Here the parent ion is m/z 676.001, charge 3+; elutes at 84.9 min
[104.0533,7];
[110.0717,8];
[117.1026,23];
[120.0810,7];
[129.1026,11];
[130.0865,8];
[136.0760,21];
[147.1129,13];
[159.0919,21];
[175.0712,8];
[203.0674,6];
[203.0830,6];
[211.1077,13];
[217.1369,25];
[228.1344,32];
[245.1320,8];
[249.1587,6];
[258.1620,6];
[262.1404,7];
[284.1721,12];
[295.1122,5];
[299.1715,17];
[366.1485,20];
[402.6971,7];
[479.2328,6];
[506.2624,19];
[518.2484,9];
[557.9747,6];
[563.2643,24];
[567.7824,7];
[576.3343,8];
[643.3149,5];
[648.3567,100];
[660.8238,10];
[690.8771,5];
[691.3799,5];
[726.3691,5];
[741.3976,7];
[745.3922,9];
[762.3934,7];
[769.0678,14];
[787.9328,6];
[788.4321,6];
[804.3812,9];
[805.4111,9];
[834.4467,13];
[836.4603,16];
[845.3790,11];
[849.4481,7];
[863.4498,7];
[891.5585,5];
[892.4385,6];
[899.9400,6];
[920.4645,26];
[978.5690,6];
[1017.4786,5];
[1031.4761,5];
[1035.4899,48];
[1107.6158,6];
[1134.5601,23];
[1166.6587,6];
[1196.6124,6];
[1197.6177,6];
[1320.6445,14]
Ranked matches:
- VQAMYIWVDGTGEGLRCK (prob. 99%)
Calculated mass: 2024.9812 Da
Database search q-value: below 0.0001
Protein match: Glutamine synthetase (Glul, P15105)
Residues: 26-43
Neutral mass: 2024.981 Da
Order taken from the database: V1-Q2, M4-I6, G10-T11, G12-E13, G14-C17
Annotated peaks:
147.1129: y1
576.3343: y5
762.3934: y7
920.4645: y9
1035.4899: y10
518.2484: y10 2+
1134.5601: y11
567.7824: y11 2+
1320.6445: y12
660.8238: y12 2+
899.9400: y16 2+
228.1344: b2
299.1715: b3
892.4385: b7
129.1026: y1-H2O
130.0865: y1-NH3
1017.4786: y10-H2O
211.1077: b2-NH3
366.1485: internal-AMY
479.2328: internal-AMYI
104.0533: immonium M
136.0760: immonium Y
159.0919: immonium W

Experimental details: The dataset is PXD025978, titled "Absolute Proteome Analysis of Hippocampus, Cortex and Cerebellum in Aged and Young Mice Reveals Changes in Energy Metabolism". In terms of species, the sample is from Mus musculus. Sample details: strain: C57BL/10J; extract: SDS lysate, MED FASP LysC and trypsin digest. Proteins were digested with trypsin. Note that the data were acquired on Q Exactive HF with HCD fragmentation.